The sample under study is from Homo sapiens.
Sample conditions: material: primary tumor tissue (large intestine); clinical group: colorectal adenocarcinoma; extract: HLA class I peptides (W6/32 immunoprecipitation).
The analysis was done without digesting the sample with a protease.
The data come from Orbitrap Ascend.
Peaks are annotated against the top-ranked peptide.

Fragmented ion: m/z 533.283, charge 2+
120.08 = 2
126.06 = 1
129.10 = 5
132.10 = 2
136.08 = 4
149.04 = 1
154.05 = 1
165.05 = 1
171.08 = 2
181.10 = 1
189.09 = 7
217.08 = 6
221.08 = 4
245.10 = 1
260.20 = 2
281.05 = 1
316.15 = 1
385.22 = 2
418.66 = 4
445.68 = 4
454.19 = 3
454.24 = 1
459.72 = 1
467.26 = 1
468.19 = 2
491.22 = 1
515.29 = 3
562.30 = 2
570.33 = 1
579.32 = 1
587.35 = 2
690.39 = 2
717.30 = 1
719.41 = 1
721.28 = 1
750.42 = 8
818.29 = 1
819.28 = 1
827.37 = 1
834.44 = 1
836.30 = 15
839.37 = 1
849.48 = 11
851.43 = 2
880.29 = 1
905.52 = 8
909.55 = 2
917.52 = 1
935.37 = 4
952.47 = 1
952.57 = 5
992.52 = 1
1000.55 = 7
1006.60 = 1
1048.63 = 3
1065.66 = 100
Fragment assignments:
132.10 y1
136.08 imm. Y
189.09 a2
217.08 b2
260.20 y2
316.15 b3
570.33 y5-NH3
587.35 y5
750.42 y6
849.48 y7
Call: SEVYQQAKL, near certain, 99%
Elemental formula: C47H76N12O16
Cleavages seen: 5 of 8
Protein's organism: Homo sapiens